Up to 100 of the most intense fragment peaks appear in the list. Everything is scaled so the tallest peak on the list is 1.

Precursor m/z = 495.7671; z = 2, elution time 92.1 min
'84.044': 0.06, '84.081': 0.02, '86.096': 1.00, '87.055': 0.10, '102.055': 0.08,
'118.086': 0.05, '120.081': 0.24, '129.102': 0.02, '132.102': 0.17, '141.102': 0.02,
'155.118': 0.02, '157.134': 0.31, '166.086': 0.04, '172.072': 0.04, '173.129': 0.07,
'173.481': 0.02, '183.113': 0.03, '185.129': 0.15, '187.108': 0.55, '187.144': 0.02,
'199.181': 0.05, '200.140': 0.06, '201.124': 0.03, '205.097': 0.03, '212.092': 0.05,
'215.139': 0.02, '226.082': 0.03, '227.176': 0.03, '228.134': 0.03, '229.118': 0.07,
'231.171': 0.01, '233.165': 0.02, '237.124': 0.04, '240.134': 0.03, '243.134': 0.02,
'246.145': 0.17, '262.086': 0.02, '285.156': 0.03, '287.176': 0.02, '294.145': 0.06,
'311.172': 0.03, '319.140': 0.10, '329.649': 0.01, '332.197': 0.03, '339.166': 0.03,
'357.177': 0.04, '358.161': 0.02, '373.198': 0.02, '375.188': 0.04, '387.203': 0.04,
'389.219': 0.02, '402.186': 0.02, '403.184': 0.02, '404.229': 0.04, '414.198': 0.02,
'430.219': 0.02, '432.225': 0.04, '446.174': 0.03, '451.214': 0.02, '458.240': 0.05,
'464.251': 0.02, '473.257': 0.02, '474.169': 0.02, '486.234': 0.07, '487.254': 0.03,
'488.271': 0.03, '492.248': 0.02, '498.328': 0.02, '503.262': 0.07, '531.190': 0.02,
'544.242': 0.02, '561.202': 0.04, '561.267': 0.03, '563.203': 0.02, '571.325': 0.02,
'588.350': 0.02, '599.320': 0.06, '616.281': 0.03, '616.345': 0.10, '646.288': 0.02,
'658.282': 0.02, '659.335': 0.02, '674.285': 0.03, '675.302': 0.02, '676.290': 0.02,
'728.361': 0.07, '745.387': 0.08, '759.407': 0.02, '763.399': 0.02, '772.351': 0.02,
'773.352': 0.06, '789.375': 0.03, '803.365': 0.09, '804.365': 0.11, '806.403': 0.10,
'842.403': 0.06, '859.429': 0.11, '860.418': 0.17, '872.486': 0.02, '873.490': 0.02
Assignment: ALFGNIENI
Estimated confidence: secure
PTMs: none
Chemical formula: C45H71N11O14
Calculated monoisotopic mass: 989.5182 Da
Precursor error: +1.5 ppm
Explained intensity: 59%
Bond coverage: 7 of 8
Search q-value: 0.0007
From protein: Pleckstrin homology domain-containing family G member 3 (PLEKHG3, A1L390)
Order not fixed by the main ion series: A1-L2
Labelled peaks: L/I immonium (86.096) | a2 (157.134) | F immonium (120.081) | y1 (132.102) | y2 (246.145) | b2 (185.129) | b8 (859.429) | int(FGN) (319.140) | b6 (616.345) | y7 (806.403) | N immonium (87.055) | E immonium (102.055) | b7 (745.387) | b5 (503.262) | y2-NH3 (229.118) | b7-NH3 (728.361) | b5-NH3 (486.234) | E-H2O immonium (84.044) | b6-NH3 (599.320) | b8-NH3 (842.403) | y3 (375.188) | int(LFGN) (432.225) | y3-H2O (357.177) | int(GN) (172.072) | y2-H2O (228.134) | int(FG) (205.097) | int(GNI) (285.156) | b3 (332.197) | y4 (488.271) | y7-NH3 (789.375) | prec-NH3²⁺ (487.254) | a6 (588.350) | int(IE) (243.134) | y6 (659.335) | int(IE-CO) (215.139) | y3-NH3 (358.161) | b4 (389.219) | int(GNIE) (414.198)

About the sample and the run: Sample origin: Homo sapiens. The sample: run type: fraction series; strain: SK-N-MC expressing HLA-A*02:01; material: cells; health: Ewing sarcoma; treatment: interferon gamma; dose: 100 IU/mL; time: 24 h; extract: HLA class I peptides (bb7.2 immunoprecipitation); fraction: 8. Prep note: protease digestion skipped. Fragmentation by HCD; spectra measured on Orbitrap Fusion.